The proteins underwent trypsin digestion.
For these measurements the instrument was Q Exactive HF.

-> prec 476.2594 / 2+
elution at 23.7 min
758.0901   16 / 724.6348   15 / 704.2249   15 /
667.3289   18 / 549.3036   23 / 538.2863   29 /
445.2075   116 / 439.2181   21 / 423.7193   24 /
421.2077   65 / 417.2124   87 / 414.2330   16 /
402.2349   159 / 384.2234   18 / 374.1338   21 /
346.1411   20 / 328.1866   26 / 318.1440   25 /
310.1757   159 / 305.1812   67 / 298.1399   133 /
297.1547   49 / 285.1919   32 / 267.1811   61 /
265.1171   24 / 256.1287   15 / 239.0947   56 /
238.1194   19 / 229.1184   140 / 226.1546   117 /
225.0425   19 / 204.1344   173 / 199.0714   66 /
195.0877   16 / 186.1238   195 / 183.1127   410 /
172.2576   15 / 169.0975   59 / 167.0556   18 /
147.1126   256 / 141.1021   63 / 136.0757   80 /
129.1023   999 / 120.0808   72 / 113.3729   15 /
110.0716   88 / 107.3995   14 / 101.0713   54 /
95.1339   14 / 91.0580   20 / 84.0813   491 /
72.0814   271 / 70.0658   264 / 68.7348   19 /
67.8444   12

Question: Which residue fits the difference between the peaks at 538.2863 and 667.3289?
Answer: The difference is 129.0426, which corresponds to glutamate (E), residue mass 129.0426.

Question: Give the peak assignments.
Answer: immonium V 72.0814 | immonium K-NH3 84.0813 | y1-H2O+ 129.1023 | immonium Y 136.0757 | y1+ 147.1126 | b2-NH3+ 169.0975 | b2+ 186.1238 | b3-H2O+ 267.1811 | b3+ 285.1919 | y2+ 310.1757 | internal VEV 328.1866 | b4+ 414.2330 | y3-H2O+ 421.2077 | y3+ 439.2181 | y4+ 538.2863 | y5+ 667.3289

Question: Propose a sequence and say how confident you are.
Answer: {"GKVEVEYK": "secure, 99%"}

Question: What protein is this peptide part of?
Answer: Adenylosuccinate synthetase (ADE12, P80210), residues 371 to 378.